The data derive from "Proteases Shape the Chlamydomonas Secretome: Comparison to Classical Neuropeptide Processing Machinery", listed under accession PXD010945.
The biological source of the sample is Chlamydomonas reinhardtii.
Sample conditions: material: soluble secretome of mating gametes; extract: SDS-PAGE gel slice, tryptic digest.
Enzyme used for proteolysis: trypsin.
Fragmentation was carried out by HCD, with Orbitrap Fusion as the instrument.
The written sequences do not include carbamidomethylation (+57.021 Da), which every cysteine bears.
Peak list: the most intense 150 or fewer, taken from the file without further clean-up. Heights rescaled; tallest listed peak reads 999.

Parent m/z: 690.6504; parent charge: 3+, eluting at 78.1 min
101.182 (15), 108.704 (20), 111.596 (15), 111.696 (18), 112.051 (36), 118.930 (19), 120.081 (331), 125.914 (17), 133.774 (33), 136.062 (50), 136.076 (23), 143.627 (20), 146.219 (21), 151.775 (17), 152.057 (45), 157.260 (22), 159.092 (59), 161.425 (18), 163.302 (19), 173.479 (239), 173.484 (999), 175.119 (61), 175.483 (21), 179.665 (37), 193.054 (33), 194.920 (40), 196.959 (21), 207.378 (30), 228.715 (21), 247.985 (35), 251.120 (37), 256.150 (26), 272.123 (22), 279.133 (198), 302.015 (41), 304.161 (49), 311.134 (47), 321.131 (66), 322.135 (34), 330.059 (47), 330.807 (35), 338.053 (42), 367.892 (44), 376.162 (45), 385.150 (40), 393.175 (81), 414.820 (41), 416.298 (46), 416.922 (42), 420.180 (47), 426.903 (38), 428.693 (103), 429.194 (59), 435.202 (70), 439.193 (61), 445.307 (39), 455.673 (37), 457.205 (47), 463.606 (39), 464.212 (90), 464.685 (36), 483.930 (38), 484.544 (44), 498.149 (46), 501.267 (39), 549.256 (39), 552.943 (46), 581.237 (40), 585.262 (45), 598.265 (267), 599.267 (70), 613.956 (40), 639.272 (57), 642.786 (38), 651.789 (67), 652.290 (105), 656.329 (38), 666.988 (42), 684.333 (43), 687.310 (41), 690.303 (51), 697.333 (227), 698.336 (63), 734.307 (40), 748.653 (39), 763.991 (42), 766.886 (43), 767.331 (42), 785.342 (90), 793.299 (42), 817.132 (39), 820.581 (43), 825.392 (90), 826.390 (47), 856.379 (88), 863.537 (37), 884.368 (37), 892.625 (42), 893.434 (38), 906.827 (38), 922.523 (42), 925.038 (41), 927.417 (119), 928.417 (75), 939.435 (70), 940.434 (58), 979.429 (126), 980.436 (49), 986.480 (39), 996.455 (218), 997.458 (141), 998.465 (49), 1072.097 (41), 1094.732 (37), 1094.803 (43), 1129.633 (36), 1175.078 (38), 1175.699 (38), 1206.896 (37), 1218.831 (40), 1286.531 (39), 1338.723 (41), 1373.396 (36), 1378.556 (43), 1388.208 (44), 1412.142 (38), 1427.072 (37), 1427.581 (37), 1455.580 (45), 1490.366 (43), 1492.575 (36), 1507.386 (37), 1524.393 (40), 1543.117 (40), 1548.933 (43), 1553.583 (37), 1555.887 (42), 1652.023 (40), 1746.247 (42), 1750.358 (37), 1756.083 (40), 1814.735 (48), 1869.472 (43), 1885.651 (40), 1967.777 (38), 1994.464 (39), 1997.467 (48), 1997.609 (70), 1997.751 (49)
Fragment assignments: y1+ +R (175.119); y2+ +E (304.161); y3+ +M (435.202); y4+ +Y (598.265); y5+ +V (697.333); y7+ +GA (825.392); y8+ +N (939.435); y9+ +G (996.455); b5+ (585.262); b7+ +AE (785.342); b8+ +A (856.379); b9+ +A (927.417); y4-NH3+ (581.237); y9-NH3+ (979.429); b3-NH3+ (311.134); b4-NH3+ (439.193); b6-NH3+ (639.272); b7-H2O+ (767.331); internal AEA (272.123); internal FGNG (376.162); internal AQQE (457.205); imm(F) (120.081); imm(Y) (136.076); y4+ 13C (599.267); y5+ 13C (698.336); y7+ 13C (826.390); b9+ 13C (928.417); y8+ 13C (940.434); y9-NH3+ 13C (980.436); y9+ 13C (997.458); y9+ 13C2 (998.465)
Suggested sequence: QAQQEAEAAFGNGAVYMER
Match probability: 99%
Formula: C87H132N26O31S | Monoisotopic mass: 2068.9273 Da | Error: +1.0 ppm | Matched intensity: 31% | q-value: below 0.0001 | Organism: Chlamydomonas reinhardtii | Neutral mass: 2068.929 Da